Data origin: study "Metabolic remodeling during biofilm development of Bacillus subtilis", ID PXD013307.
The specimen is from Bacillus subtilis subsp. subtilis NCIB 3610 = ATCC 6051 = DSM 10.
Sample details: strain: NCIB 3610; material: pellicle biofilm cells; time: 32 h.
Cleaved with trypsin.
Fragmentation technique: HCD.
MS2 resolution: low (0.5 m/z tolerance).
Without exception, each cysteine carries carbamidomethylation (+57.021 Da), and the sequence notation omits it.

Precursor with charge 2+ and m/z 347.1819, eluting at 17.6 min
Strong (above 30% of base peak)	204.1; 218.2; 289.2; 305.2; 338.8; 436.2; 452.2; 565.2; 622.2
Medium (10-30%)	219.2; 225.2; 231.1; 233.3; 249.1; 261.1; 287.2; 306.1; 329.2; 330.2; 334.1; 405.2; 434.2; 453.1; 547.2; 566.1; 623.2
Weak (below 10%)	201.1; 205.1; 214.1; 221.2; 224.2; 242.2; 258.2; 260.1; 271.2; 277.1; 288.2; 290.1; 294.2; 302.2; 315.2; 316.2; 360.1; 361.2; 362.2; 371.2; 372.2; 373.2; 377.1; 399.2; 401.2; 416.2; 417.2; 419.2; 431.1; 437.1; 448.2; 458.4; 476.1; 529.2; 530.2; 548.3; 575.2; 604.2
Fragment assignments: 218.2 -> y2 +AK | 289.2 -> y3 +A | 436.2 -> y4 +F | 565.2 -> y5 +E | 622.2 -> y6 +G | 258.2 -> b3 +AGE | 405.2 -> b4 +F | 476.1 -> b5 +A | 547.2 -> b6 +A | 201.1 -> y2-NH3 | 271.2 -> y3-H2O | 419.2 -> y4-NH3 | 604.2 -> y6-H2O | 529.2 -> b6-H2O | 377.1 -> a4 | 448.2 -> a5 | 437.1 -> y4 iso1 | 566.1 -> y5 iso1 | 623.2 -> y6 iso1
Peptide call: AGEFAAK (prob. 0.99)
Modifications: none | Calculated monoisotopic mass: 692.3493 Da | Backbone bonds with an ion: 6 of 6 | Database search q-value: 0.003 | From protein: scyllo-inositol 2-dehydrogenase (NADP(+)) IolU (iolU, O05265) | Position in protein: 39-45 | Taxon: Bacillus subtilis